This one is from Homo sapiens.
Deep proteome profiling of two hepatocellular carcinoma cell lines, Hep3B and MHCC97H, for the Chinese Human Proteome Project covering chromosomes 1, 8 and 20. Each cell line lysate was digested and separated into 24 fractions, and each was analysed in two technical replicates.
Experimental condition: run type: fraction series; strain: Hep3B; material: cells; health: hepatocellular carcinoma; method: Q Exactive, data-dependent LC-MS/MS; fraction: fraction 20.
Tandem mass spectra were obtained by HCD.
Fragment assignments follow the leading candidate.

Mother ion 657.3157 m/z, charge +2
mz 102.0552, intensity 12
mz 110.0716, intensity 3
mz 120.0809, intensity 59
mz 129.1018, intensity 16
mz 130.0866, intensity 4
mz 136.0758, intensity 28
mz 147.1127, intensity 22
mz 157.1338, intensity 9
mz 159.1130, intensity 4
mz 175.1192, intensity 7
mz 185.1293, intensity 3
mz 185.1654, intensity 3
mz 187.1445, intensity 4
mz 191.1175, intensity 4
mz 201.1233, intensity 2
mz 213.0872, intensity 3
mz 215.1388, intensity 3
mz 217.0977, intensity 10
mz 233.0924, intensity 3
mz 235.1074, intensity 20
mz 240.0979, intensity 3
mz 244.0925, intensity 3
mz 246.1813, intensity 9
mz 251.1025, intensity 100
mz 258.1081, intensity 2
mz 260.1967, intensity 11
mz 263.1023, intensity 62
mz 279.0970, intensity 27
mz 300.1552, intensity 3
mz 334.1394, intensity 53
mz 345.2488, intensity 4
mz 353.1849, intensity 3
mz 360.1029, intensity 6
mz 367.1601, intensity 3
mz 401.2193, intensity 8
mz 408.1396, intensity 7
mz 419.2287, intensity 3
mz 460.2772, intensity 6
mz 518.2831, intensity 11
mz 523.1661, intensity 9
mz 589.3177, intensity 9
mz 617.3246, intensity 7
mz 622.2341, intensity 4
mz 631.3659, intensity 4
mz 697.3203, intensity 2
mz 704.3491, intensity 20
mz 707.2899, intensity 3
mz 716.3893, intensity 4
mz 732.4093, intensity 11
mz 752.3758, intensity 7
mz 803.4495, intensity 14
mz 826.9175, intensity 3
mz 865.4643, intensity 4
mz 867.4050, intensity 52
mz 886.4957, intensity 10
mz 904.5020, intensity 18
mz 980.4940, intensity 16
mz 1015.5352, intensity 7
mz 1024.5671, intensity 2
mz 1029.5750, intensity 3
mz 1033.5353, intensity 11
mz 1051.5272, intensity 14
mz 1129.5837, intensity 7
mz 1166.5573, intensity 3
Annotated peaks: 147.1127: y(1) +K | 246.1813: y(2) +V | 345.2488: y(3) +V | 460.2772: y(4) +D | 589.3177: y(5) +E | 704.3491: y(6) +D | 867.4050: y(7) +Y | 980.4940: y(8) +L | 1051.5272: y(9) +A | 1166.5573: y(10) +D | 263.1023: b(2) +FD | 334.1394: b(3) +A | 129.1018: y(1)-H2O | 130.0866: y(1)-NH3 | 235.1074: a(2) | 157.1338: internal-AL-CO | 185.1293: internal-AL | 251.1025: internal-YD-CO | 279.0970: internal-YD | 300.1552: internal-DAL | 360.1029: internal-DED | 408.1396: internal-YDE | 523.1661: internal-YDED | 102.0552: imm E | 120.0809: imm F | 136.0758: imm Y
Candidate: FDALYDEDVVK
Confidence: 99%
Runners-up: none close
PTMs: none
Chemical formula: C60H88N12O21
Theoretical neutral mass: 1312.6187 Da
Mass error: -1.4 ppm
Matched intensity: 73%
Bond coverage: 10 of 10
From protein: Eukaryotic translation initiation factor 4 gamma 1 (EIF4G1, Q04637)
Location: 1546-1556
Protein's organism: Homo sapiens
Observed mass: 1312.617 Da